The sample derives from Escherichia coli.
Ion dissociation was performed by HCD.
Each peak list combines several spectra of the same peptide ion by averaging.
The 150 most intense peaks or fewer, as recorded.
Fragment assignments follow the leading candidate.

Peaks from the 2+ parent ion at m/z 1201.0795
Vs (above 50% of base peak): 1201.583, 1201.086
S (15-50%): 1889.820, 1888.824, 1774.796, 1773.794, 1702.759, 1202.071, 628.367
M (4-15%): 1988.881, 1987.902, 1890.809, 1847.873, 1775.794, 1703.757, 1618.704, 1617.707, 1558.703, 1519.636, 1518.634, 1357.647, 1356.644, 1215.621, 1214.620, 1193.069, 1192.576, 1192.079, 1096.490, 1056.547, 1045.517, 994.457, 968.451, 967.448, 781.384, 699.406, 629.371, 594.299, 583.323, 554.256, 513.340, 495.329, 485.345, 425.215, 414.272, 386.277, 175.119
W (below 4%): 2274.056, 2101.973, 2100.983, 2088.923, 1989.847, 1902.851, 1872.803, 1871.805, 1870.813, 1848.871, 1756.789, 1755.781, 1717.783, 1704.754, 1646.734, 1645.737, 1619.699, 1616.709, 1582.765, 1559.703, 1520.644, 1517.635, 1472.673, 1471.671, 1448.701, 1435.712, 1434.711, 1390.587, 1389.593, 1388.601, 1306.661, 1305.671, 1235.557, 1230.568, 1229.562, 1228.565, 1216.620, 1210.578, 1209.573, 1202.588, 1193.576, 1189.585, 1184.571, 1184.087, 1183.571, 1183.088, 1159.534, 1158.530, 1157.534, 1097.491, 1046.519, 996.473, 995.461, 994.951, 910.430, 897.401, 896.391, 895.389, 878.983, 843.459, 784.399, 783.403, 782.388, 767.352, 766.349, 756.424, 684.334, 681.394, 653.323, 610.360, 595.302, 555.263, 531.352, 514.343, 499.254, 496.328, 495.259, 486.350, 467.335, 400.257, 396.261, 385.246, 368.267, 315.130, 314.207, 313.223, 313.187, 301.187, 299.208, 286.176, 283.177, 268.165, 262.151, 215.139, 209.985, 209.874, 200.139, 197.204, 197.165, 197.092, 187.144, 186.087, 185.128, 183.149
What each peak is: y1 175.119; y2 262.151; y3 425.215; y4 554.256; y5 653.323; y6 781.384; y7 910.430; y8 967.448; y9 1096.490; y10 1209.573; y11 1356.644; y12 1471.671; y13 1558.703; y14 1645.737; y15 1702.759; y16 1773.794; y17 1888.824; y18 1987.902; y18 2+ 994.457; y19 2100.983; b2 200.139; b3 301.187; b4 414.272; b5 513.340; b6 628.367; b7 699.406; b8 756.424; b9 843.459; b11 1045.517; b13 1305.671; b14 1434.711; y16-H2O 1755.781; y17-H2O 1870.813; y17-NH3 1871.805; b3-H2O 283.177; b4-H2O 396.261; b5-H2O 495.329; b6-H2O 610.360; b7-H2O 681.394; a4 386.277; a5 485.345; precursor-H2O 2+ 1192.079; precursor 2+ 1201.086; internal TI-CO 187.144; internal TI 215.139; internal ATI-H2O 268.165; internal ATI 286.176; internal TIV 314.207; internal GEQ 315.130; internal ATIV 385.246; a5 13C 486.350; b5-H2O 13C 496.328; b5 13C 514.343; y4 13C 555.263; b6 13C 629.371; y6 13C 782.388; y6 13C2 783.403; y8 13C 968.451; y18 2+ 13C 994.951; y18 2+ 13C2 995.461; b11 13C 1046.519; y9 13C 1097.491; precursor-H2O 2+ 13C 1192.576; precursor-H2O 2+ 13C2 1193.069; precursor-H2O 2+ 13C3 1193.576; precursor 2+ 13C 1201.583; precursor 2+ 13C2 1202.071; precursor 2+ 13C3 1202.588; y10 13C 1210.578; b13 13C 1306.661; y11 13C 1357.647; b14 13C 1435.712; y12 13C 1472.673; y13 13C 1559.703; y14 13C 1646.734; y15 13C 1703.757; y15 13C2 1704.754; y16-H2O 13C 1756.789; y16 13C 1774.796; y16 13C2 1775.794; y17-NH3 13C 1872.803; y17 13C 1889.820; y17 13C2 1890.809; y18 13C 1988.881; y19 13C 2101.973
Possible identities: {"KATIVN[+0.9840]AGSSDFLEGEQVEYSR": "very high"}
Chemical formula: C103H161N27O39
Calculated mass: 2400.1445 Da
Backbone bonds with an ion: 20 of 21
Species: Escherichia coli
Stretches of unproven order: K1-A2